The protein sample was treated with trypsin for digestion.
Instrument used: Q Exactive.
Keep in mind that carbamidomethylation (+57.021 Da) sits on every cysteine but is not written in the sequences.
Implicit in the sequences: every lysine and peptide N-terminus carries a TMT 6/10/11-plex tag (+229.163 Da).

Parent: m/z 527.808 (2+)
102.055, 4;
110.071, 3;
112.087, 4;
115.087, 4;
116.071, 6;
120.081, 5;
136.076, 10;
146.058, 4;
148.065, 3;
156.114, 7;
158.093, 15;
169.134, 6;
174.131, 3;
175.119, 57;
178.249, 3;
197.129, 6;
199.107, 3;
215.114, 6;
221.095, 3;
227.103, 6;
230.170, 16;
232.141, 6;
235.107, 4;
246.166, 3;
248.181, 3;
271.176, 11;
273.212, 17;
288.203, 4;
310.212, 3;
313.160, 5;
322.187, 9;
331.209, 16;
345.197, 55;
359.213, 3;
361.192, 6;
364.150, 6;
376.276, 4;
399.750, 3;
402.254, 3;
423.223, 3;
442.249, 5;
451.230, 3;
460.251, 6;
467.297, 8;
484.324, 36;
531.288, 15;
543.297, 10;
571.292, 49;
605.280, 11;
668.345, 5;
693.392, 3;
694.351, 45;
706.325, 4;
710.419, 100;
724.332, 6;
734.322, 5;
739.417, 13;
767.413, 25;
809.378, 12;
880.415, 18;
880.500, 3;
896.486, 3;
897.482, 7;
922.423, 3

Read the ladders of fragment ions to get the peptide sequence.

The precursor sits at m/z 527.808 with charge 2+, so the neutral mass is 1053.601 Da.

y-ion series, C-terminus onward, starting at 19.018 (water plus a proton):
y1 175.119: +156.101 = R
y2 288.203: +113.084 = L/I
y4 484.324: +196.121 = a gap that fits P + V (order open)
y6 710.419: +226.095 = a gap that fits E + P (order open)
MH+ - last y ion: 344.19 = D with the terminal +229.16

The b ladder begins at 1.007 (a proton) and is read from the N-terminus:
b1 345.197: +344.190 = D with the terminal +229.16
b2 442.249: +97.052 = P
b3 571.292: +129.043 = E
b4 668.345: +97.053 = P
b5 767.413: +99.068 = V
b6 880.500: +113.087 = L/I
Whole peptide (MH+, less water) minus the last b ion: 156.10 = R

The assignment is DPEPVLR, and calculation gives its mass as 1053.602 Da. Caveat: nothing in these steps tells L from I.

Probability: 99%
Assigned peaks:
102.055,Imm-E
112.087,Imm-R-NH3
158.093,y1-NH3
169.134,PV-CO internal
175.119,y1
197.129,PV internal
199.107,PE-CO internal
227.103,PE internal
230.170,tag ion
271.176,y2-NH3
288.203,y2
310.212,PVL internal
345.197,b1
423.223,PEPV internal
442.249,b2
467.297,y4-NH3
484.324,y4
543.297,a3
571.292,b3
668.345,b4
693.392,y6-NH3
710.419,y6
739.417,a5
767.413,b5
880.500,b6